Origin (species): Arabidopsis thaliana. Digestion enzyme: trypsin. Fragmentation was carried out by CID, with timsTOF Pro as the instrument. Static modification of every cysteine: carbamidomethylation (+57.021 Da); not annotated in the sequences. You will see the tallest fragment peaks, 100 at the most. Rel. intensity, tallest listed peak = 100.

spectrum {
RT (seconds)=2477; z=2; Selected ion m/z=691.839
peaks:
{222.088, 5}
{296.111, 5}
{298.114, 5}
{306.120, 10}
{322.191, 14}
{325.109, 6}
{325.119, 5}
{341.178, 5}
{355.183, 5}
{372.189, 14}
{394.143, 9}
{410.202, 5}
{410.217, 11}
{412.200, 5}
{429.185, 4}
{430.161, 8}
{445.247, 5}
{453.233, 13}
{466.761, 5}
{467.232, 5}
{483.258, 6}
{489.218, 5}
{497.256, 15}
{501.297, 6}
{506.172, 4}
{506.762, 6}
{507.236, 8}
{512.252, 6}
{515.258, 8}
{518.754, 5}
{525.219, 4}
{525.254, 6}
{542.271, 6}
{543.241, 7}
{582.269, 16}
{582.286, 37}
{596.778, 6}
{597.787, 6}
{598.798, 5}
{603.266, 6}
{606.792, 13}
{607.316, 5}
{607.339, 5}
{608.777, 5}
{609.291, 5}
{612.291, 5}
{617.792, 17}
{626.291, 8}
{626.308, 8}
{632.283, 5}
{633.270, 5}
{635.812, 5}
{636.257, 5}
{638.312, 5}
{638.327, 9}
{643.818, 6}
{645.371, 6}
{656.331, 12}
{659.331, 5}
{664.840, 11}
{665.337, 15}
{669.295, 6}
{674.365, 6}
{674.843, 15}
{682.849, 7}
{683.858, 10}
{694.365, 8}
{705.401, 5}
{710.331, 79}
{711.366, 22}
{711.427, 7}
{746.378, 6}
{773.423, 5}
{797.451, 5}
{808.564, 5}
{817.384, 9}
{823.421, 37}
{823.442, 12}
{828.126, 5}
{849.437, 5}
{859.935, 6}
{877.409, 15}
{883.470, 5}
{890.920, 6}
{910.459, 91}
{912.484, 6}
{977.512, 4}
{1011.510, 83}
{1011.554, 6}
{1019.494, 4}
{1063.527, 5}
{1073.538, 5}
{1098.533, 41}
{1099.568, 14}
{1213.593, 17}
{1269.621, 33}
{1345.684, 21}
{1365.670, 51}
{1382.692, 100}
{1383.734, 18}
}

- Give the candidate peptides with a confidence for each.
  IGNSTSIQEMFR, probability 99%

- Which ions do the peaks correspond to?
  y2 = 322.191, b4 = 372.189, y3 = 453.233, y8-H2O++ = 497.256, b6-H2O = 542.271, b6-NH3 = 543.241, y4 = 582.269, y10-H2O++ = 597.787, y10++ = 606.792, y11-H2O++ = 626.291, b7-NH3 = 656.331, precursor-H2O++ = 682.849, y5 = 710.331, y6 = 823.421, y7 = 910.459, y8 = 1011.510, y9 = 1098.533, y11 = 1269.621, precursor = 1382.692

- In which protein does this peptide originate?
  Tubulin beta-4 chain (TUBB4, P24636), residues 368 to 379 (other genes whose proteins hold it: 11).

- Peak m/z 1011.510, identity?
  Ion y8 is the peak at m/z 1011.510: the last 8 residues (TSIQEMFR), charge 1+.

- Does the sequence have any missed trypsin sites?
  None present.

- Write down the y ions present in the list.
  y2, y3, y4, y5, y6, y7, y8, y9, y10 and y11.